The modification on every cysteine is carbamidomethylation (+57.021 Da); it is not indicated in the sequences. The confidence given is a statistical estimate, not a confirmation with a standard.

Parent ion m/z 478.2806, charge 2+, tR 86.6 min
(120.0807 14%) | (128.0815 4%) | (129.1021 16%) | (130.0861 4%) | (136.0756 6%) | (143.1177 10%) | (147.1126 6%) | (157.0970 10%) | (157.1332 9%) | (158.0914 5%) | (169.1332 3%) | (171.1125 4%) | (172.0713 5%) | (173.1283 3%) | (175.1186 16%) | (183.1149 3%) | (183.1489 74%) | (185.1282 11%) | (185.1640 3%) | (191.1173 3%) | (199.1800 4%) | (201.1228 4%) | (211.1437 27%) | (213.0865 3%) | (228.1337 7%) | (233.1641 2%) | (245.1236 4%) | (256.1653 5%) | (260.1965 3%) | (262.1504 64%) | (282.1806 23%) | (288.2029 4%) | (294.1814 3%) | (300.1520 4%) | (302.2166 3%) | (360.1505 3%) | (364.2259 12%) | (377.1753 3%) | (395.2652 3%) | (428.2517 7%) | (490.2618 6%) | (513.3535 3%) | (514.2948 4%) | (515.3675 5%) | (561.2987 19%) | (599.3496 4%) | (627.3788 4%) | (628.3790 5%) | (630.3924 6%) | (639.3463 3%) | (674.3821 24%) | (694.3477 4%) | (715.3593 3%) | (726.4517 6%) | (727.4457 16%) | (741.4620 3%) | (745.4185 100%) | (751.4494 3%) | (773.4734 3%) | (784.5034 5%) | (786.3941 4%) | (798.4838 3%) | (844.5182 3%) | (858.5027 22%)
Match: PIALALDSR
Confidence: 99%
Modifications: none | Protein match: Low-density lipoprotein receptor-related protein 6 (LRP6, O75581) | Protein positions: 1104-1112 | Neutral mass: 954.547 Da | Order taken from the database: none
Fragment ions:
157.13 → internal IA-CO
158.09 → y1-NH3+
175.12 → y1+
183.15 → a2+
185.13 → internal IA
211.14 → b2+
245.12 → y2-NH3+
256.17 → internal ALA
262.15 → y2+
282.18 → b3+
360.15 → y3-NH3+
377.18 → y3+
395.27 → b4+
490.26 → y4+
561.30 → y5+
674.38 → y6+
745.42 → y7+
858.50 → y8+

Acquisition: Sampled organism(s): Homo sapiens. The sample: run type: fraction series; strain: HEK293; material: cells; dose: 250 µg peptide; fraction: 05. Enzymatic digestion was performed using trypsin. The experiment used HCD for fragmentation.